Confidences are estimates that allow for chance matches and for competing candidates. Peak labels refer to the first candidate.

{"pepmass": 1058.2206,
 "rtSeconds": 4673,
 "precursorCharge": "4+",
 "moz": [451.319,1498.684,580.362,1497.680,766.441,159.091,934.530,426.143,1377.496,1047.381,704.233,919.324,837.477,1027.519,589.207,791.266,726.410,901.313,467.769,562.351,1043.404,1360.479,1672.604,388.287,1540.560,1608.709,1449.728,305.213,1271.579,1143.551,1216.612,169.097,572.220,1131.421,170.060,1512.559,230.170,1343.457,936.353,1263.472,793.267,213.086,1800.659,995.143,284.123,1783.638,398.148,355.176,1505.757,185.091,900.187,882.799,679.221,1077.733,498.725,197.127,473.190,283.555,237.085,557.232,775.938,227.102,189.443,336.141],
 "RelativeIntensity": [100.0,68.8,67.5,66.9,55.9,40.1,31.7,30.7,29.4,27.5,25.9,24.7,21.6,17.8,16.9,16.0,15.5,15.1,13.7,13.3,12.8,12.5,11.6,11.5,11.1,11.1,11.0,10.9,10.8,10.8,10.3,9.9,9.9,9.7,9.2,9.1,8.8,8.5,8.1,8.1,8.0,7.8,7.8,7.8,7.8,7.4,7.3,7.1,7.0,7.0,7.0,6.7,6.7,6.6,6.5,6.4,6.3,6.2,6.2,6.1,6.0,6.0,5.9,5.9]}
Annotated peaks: 159.091 = Imm-W | 169.097 = internal-PA | 185.091 = internal-DP-CO | 213.086 = internal-DP | 227.102 = internal-PE | 284.123 = internal-DPA | 305.213 = cleaved tag | 355.176 = internal-PAW | 398.148 = a3 | 426.143 = b3 | 451.319 = y1 | 467.769 = y5²⁺ | 562.351 = y2-H2O | 580.362 = y2 | 589.207 = b4 | 704.233 = b5 | 766.441 = y3 | 791.266 = b6 | 837.477 = y4 | 901.313 = b7-H2O | 919.324 = b7 | 934.530 = y5 | 1047.381 = b8 | 1360.479 = b11-NH3 | 1377.496 = b11 | 1512.559 = a12 | 1540.560 = b12
Call: [+42.0106]-MDHYDSQQTNDYMQPEEDWDRDLLLDPAWEK[+304.2071]
Confidence: good, 90%
Lower-ranked matches: none close
Mods: acetylation on the N-terminus and a TMTpro tag on K31 | Chemical formula: C178[13C]7H266N44[15N]2O64S2 | Precursor mass error: -1.4 ppm | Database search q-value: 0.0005 | Precursor neutral mass: 4228.853 Da | Order not shown by the fragments: M1-H3, T9-D11, M13-D26

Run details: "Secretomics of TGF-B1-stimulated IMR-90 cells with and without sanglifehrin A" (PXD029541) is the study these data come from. Taxon: Homo sapiens. Peptides were produced with trypsin as the protease.